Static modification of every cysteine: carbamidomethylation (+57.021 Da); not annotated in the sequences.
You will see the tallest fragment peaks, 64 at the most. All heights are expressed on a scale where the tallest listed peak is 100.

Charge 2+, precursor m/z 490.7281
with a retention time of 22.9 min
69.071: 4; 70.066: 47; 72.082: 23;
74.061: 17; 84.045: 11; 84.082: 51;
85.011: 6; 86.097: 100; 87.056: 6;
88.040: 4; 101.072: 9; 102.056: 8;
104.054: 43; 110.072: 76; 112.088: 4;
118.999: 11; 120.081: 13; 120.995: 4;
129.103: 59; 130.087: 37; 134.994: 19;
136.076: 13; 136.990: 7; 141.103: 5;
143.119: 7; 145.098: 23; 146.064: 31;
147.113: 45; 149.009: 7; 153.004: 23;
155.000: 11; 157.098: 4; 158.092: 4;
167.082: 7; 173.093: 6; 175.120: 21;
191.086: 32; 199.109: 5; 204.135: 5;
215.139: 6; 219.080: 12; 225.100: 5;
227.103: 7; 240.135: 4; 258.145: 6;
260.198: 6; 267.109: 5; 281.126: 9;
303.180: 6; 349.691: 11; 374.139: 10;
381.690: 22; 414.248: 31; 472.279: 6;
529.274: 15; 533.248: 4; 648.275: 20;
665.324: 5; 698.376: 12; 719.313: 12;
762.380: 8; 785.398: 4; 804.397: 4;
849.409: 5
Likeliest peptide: MSPEM(ox)IEK (confident)
Mods: oxidation on M5
Calculated monoisotopic mass: 979.4355 Da
Precursor mass error: +6.3 ppm
Bonds covered: 4 of 7
Order taken from the database: E4-E7
Assigned peaks: {"86.097": "Imm-L/I", "129.103": "y1-H2O", "84.082": "Imm-K-NH3", "70.066": "Imm-P", "147.113": "y1", "104.054": "Imm-M", "130.087": "y1-NH3", "191.086": "a2", "381.690": "y6²⁺", "219.080": "b2", "698.376": "y6-CH4SO", "349.691": "y6-CH4SO²⁺", "84.045": "Imm-E-H2O", "374.139": "internal-PEM(ox)", "102.056": "Imm-E", "762.380": "y6", "472.279": "y4-CH4SO", "258.145": "y2-H2O", "665.324": "y5", "849.409": "y7"}

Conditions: The study's record names Candidatus Kuenenia stuttgartensis and Candidatus Brocadia sapporoensis. Recorded for this sample: material: enrichment culture biomass. Protease for the digest: trypsin. The mass spectrometer used was Q Exactive, with HCD as the fragmentation method.